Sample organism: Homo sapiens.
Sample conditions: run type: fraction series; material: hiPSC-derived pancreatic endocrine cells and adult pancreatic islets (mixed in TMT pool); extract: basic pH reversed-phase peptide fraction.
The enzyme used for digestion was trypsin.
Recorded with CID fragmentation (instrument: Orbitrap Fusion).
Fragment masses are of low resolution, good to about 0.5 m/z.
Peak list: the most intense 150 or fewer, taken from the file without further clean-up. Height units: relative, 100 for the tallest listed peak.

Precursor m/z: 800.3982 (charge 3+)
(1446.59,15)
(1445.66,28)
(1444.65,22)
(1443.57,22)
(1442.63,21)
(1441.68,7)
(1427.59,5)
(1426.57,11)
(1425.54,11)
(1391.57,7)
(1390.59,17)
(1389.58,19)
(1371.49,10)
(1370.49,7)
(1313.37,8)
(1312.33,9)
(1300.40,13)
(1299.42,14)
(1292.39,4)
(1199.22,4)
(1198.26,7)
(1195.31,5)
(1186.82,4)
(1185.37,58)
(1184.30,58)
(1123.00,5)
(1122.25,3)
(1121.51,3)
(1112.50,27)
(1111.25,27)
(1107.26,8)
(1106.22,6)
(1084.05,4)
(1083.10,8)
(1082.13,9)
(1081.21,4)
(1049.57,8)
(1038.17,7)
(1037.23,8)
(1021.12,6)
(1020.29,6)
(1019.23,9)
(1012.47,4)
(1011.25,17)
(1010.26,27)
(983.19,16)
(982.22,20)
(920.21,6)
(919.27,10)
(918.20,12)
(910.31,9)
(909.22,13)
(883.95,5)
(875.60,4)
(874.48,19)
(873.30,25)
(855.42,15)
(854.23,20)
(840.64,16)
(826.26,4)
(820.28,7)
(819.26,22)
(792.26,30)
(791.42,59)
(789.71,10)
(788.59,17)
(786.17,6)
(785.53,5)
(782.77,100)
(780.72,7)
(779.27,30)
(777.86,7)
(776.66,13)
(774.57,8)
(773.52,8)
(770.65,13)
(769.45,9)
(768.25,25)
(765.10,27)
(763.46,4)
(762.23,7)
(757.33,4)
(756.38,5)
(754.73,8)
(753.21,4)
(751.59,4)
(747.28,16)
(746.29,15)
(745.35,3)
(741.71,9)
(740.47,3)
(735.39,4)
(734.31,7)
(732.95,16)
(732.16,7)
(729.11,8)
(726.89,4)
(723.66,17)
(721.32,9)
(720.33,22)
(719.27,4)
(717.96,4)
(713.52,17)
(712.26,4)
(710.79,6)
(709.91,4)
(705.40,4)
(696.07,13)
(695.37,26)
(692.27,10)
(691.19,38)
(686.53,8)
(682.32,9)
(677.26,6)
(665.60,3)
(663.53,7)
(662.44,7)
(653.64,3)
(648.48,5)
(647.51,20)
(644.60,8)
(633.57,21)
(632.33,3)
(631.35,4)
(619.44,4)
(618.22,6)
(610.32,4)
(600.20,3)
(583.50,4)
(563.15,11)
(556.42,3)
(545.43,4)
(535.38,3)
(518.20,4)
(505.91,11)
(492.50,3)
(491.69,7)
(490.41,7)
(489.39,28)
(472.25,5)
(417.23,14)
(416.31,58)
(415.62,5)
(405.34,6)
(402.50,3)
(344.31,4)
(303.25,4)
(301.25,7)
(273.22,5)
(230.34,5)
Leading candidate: (tmt)-EVWTQHPGESTVVSGGSEQR (firm, 99%)
Matched intensity: 18%
Bonds covered: 11 of 19
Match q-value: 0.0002
Organism: Homo sapiens
Measured neutral mass: 2398.173 Da
Order taken from the database: E1-T4, G15-R20
Explained peaks: 691.19 b10++, 1010.26 b6+, 695.37 y14++, 873.30 b5+, 819.26 y8+, 720.33 y7+, 647.51 b9++, 1389.58 y14+, 1011.25 b6+ M+1, 1390.59 y14+ M+1, 840.64 b13++, 918.20 y9+, 505.91 b6++, 741.71 b11++, 721.32 y7+ M+1, 1019.23 y10+, 820.28 y8+ M+1, 618.22 y12++, 1020.29 y10+ M+1, 883.95 b14++, 1292.39 y13+, 745.35 b4+